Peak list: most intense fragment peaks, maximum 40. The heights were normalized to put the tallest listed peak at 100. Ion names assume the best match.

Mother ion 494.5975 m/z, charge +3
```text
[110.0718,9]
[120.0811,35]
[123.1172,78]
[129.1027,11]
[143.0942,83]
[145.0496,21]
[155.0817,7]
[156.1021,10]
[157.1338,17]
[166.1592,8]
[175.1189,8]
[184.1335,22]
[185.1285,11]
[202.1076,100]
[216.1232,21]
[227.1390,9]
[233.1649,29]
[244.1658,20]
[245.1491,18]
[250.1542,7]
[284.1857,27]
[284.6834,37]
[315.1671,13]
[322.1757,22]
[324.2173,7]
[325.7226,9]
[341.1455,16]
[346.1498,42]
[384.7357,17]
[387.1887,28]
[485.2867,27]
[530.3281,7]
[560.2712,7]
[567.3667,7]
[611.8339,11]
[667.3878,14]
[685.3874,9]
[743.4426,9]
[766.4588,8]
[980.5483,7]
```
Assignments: 175.12 y1; 530.33 y4; 667.39 y5; 766.46 y6; 980.55 y8; 185.13 b2; 157.13 a2; 110.07 H immonium
Leading candidate: IAEGMDVVHLIER
Est. probability: 0.90
Modified residues: none | Molecular formula: C64H108N18O20S | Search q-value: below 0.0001 | From protein: Peptidyl-prolyl cis-trans isomerase (Esi_0042_0094, D7G0Y5) | Residues: 230-242

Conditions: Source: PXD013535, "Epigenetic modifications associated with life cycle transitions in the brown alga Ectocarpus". Sample organism: Ectocarpus siliculosus. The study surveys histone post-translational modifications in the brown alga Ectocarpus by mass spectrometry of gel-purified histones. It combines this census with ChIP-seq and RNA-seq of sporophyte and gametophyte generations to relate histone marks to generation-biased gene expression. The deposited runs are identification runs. The sample: strain: Ec32; material: histones from isolated nuclei; extract: acid-extracted histones, SDS-PAGE gel band, protease digest. Proteins were cut into peptides with trypsin. Instrument: Q Exactive HF-X; fragmentation: HCD.